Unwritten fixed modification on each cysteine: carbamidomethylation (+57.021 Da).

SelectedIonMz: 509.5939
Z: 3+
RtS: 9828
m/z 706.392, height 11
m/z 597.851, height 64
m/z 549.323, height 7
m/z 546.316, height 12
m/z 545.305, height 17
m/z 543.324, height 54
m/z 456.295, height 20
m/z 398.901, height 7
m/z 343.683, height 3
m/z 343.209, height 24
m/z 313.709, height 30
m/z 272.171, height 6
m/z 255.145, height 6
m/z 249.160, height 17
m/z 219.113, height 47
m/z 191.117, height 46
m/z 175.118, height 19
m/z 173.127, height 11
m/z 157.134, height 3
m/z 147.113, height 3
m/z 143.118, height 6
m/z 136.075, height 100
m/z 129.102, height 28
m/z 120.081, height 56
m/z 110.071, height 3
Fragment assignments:
- 136.075: imm(Y)
- 175.118: y1
- 249.160: a2
- 255.145: y2-NH3
- 272.171: y2
- 343.209: y3
- 456.295: y4
- 543.324: y5
- 706.392: y6
Assignment: LYAMGVDAYSLAPR
Probability correct: 0.90
Modified residues: none
Mass error: -0.0 ppm
Measured neutral mass: 1525.760 Da

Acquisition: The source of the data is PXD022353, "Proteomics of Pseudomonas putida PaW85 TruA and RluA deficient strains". The sample was taken from Pseudomonas putida KT2440. Digestion enzyme: trypsin. Recorded on LTQ Orbitrap XL.